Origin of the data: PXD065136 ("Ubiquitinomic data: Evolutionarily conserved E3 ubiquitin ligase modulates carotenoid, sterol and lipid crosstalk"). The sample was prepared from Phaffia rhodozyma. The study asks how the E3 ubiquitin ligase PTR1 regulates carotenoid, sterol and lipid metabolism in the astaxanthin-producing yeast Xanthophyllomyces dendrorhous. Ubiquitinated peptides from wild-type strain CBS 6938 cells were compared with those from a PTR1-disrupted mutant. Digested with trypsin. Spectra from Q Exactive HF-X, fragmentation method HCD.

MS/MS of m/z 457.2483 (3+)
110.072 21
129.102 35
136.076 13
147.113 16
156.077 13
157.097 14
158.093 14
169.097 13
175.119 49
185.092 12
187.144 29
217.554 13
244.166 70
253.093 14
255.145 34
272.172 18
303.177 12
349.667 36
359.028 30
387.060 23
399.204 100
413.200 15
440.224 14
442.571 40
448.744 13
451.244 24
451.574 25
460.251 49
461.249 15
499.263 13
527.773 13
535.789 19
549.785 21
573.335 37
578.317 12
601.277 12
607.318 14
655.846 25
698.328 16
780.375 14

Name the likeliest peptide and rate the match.
RRPGQSDISTPR (high, 99%)

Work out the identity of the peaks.
158.093 is y1-NH3, 175.119 is y1, 255.145 is y2-NH3, 272.172 is y2, 399.204 is b7²⁺, 451.244 is parent-H2O³⁺, 451.574 is parent-NH3³⁺, 460.251 is y4, 499.263 is b9²⁺, 549.785 is b10²⁺, 573.335 is y5, 578.317 is b5-NH3, 607.318 is y11²⁺, 780.375 is b7-NH3